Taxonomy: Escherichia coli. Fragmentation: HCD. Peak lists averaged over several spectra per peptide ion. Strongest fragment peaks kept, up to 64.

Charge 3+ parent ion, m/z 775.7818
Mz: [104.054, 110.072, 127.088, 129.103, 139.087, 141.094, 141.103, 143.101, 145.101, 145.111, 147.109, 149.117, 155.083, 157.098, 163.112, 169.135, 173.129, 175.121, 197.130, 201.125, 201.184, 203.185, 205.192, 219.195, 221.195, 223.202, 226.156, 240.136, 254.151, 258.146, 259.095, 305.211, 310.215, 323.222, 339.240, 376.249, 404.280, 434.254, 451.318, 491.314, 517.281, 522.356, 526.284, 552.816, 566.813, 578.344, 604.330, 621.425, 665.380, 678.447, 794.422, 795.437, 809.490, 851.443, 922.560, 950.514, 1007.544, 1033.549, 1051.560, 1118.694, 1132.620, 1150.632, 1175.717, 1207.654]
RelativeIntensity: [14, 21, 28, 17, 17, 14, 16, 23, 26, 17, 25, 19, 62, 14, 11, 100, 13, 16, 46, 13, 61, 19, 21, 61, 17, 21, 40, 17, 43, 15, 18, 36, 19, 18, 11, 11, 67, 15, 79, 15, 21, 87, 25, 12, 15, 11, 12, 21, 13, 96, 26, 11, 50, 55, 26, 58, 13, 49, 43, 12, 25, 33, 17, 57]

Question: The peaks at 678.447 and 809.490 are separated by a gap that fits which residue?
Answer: The step is 131.043; methionine (M) has residue mass 131.040 and matches it.

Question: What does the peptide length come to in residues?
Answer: The peptide has 18 residues.

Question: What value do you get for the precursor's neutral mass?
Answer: The calculation (m/z − 1.00728) × 3 returns 2324.324 Da.

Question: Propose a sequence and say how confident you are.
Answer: [+304.2054]-VSSSEGVTVGPVLMGVAK[+304.2054] - 99%

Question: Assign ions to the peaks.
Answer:
  104.054 immonium M
  127.088 int(GP-CO)
  129.103 int(GV-CO)
  155.083 int(GP)
  157.098 int(GV)
  169.135 int(PV-CO)
  173.129 int(VT-CO)
  197.130 int(PV)
  201.125 int(VT)
  240.136 int(GVT-H2O)
  254.151 int(VGP)
  258.146 int(GVT)
  305.211 whole tag
  310.215 int(PVL)
  404.280 b1
  451.318 y1
  491.314 b2
  522.356 y2
  578.344 b3
  621.425 y3
  665.380 b4
  678.447 y4
  794.422 b5
  795.437 b5+i
  809.490 y5
  851.443 b6
  950.514 b7
  1033.549 b8-H2O
  1051.560 b8
  1118.694 y8
  1132.620 b9-H2O
  1150.632 b9
  1175.717 y9
  1207.654 b10

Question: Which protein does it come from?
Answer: NADP-dependent malic enzyme (maeB, P76558), residues 712 to 729.

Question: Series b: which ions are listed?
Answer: b1, b2, b3, b4, b5, b6, b7, b8, b9 and b10.